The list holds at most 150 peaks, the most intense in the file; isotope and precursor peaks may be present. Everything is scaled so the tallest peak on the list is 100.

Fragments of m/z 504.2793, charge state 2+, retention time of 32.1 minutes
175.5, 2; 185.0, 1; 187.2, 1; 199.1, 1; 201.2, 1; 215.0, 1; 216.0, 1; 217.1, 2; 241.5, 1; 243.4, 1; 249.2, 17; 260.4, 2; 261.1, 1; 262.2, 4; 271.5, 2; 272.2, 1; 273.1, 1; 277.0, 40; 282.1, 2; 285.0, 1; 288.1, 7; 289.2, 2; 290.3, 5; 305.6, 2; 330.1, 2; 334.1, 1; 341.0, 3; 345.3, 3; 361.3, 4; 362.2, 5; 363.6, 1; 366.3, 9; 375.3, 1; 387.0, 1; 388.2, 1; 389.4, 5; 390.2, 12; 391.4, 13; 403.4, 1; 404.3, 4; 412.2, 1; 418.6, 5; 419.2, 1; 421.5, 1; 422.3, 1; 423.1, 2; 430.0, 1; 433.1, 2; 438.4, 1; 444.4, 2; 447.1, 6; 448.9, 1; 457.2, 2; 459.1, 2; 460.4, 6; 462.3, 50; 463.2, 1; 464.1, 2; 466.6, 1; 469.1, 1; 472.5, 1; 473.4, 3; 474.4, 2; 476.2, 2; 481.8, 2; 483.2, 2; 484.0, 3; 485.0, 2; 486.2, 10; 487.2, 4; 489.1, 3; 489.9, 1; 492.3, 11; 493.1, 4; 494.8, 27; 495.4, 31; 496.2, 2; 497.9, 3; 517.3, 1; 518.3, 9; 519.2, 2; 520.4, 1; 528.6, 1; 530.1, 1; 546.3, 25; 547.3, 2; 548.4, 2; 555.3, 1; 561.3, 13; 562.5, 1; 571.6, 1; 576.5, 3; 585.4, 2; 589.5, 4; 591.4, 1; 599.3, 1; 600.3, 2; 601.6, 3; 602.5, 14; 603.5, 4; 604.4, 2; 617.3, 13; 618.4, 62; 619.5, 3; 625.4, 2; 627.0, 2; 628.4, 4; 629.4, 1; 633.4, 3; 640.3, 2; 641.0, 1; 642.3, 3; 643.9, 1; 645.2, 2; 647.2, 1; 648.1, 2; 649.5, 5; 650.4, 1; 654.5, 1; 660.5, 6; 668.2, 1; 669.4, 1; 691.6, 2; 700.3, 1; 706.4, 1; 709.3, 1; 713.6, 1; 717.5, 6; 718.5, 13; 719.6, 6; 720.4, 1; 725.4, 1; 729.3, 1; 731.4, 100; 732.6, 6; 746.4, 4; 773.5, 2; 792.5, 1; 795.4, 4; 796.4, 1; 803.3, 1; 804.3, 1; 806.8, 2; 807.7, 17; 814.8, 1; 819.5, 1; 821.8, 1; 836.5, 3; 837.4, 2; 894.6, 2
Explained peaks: 290.3 y_2, 391.4 y_3, 462.3 y_4, 561.3 y_5, 618.4 y_6, 731.4 y_7, 366.3 y_7²⁺, 277.0 b_2, 390.2 b_3, 546.3 b_5, 617.3 b_6, 718.5 b_7, 249.2 a_2, 362.2 a_3, 518.3 a_5, 495.4 precursor-H2O²⁺, 463.2 y_4 isotope, 547.3 b_5 isotope, 619.5 y_6 isotope, 719.6 b_7 isotope, 732.6 y_7 isotope
Call: LYIGVATDR, probability 99%
Chemical formula: C45H74N12O14
Precursor mass error: -0.7 ppm
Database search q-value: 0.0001
Measured neutral mass: 1006.544 Da

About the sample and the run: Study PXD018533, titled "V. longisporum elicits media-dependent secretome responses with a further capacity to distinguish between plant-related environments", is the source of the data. The origin of the sample is Verticillium longisporum. Experimental condition: strain: Vl43; material: culture supernatant (exoproteome); medium: simulated xylem medium; time: 4 days in test medium after 4 days pre-culture. Digested with trypsin. Mass spectrometer LTQ Orbitrap Velos, fragmentation CID. Fragments were measured at unit resolution, so match them within 0.5 m/z.